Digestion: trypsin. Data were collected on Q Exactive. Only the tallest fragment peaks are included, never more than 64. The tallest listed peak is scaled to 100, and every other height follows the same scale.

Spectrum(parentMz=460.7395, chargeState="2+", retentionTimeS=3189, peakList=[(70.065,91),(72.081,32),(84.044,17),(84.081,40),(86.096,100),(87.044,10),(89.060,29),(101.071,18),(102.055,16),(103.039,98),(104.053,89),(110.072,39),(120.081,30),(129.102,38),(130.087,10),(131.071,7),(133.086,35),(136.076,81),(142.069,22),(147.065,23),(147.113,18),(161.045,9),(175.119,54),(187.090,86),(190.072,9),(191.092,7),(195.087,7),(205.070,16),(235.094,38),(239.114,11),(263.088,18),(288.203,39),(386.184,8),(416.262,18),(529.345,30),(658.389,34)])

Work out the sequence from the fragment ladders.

The neutral mass calculated from the precursor m/z 460.7395 and charge 2+ is 919.464 Da.

Here is the y series, read from the C-terminus and starting from water plus a proton (19.018):
y1 175.119: +156.101 = R
y3 416.262: +241.143 = a gap consistent with L/I + Q
y4 529.345: +113.083 = L/I
y5 658.389: +129.044 = E
From the last y ion up to MH+: 262.08 = a gap consistent with D + F, or M + M

From these steps alone: {262.08}EL{241.143}R. L stands for leucine or isoleucine, which have the same mass.

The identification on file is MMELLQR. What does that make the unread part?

The gap of 262.08 is MM, calculated 262.081.
The gap of 241.143 is LQ, calculated 241.143.
Its calculated mass is 919.462 Da, and the precursor gives 919.464.

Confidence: 0.95
Assignments: 84.044 Imm-E-H2O, 86.096 Imm-L/I, 101.071 Imm-Q, 102.055 Imm-E, 104.053 Imm-M, 175.119 y(1), 235.094 a(2), 263.088 b(2), 416.262 y(3), 529.345 y(4), 658.389 y(5)